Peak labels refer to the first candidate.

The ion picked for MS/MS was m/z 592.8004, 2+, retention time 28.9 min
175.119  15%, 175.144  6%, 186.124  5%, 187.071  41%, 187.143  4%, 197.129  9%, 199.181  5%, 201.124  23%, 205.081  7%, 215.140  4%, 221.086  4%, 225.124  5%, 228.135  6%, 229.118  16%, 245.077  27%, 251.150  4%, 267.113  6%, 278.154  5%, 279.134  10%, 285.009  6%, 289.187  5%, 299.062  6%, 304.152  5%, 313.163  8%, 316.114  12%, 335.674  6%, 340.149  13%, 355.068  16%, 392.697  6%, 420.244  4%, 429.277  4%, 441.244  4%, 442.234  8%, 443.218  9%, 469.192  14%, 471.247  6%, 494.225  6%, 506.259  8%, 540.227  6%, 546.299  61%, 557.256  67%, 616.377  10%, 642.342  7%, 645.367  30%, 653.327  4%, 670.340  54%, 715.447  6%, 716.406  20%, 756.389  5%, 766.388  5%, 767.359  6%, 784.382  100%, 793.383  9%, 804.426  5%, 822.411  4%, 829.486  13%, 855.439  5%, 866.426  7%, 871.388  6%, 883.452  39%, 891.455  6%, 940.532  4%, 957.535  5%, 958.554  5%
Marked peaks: y_1 175.12 | a_2 197.13 | b_2 225.12 | internal AVG 228.14 | internal DEA 316.11 | b_3 340.15 | b_4 469.19 | b_5 540.23 | y_5 546.30 | y_6 645.37 | y_7 716.41
Top hit: (pyro)-QLDEAVGNVTR
Match confidence: 99%
Not ruled out: -
Modifications: cyclisation to pyroglutamate on the N-terminus
Mass error: +2.5 ppm
Matched intensity: 23%
Backbone bonds with an ion: 6 of 10
Observed mass: 1183.586 Da
Order taken from the database: Q1-L2, G7-T10

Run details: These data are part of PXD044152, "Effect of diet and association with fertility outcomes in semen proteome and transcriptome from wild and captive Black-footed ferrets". The sample originates from Mustela nigripes. Experimental condition: material: semen (pooled by diet group); method: C18 nanoLC 60 min, Orbitrap Exploris 480, data-dependent acquisition. Digestion of the proteins employed trypsin.